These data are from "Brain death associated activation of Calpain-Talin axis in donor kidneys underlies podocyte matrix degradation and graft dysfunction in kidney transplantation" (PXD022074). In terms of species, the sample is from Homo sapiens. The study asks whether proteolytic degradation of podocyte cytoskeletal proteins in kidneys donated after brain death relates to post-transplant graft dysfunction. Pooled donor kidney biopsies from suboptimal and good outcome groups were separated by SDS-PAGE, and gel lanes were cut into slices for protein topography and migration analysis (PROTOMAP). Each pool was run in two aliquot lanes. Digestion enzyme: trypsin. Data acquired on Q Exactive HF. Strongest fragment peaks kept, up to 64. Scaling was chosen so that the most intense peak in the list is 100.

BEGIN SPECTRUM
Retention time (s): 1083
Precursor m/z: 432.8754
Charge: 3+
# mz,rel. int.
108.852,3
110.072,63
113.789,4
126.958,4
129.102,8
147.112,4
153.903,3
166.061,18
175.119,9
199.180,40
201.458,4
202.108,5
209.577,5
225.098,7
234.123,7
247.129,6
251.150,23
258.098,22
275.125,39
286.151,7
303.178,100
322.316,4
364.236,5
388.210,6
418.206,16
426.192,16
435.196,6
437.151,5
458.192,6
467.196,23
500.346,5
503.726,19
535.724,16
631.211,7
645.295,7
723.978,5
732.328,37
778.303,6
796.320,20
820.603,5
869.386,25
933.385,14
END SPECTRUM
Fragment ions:
m/z 175.119: y1
m/z 303.178: y2
m/z 418.206: y3
m/z 796.320: y7
m/z 933.385: y8
m/z 467.196: y8^2+
m/z 535.724: y9^2+
m/z 364.236: b3
m/z 251.150: b4^2+
m/z 286.151: y2-NH3
m/z 645.295: y6-CH4SO
m/z 732.328: y7-CH4SO
m/z 869.386: y8-CH4SO
m/z 435.196: y8-CH4SO^2+
m/z 458.192: y8-H2O^2+
m/z 503.726: y9-CH4SO^2+
m/z 199.180: a2
m/z 225.098: HS internal
m/z 247.129: HH-CO internal
m/z 275.125: HH internal
m/z 388.210: IHH internal
m/z 110.072: immonium H
Best hit: IIHHSGSM(ox)DQR [99%]
Molecular formula: C52H85N19O18S
Theoretical neutral mass: 1295.6041 Da
Intensity explained: 78%
Backbone bonds with an ion: 6 of 10
Protein match: 1-phosphatidylinositol 4,5-bisphosphate phosphodiesterase delta-1 (PLCD1, P51178)
Species: Homo sapiens
Order taken from the database: S5-M8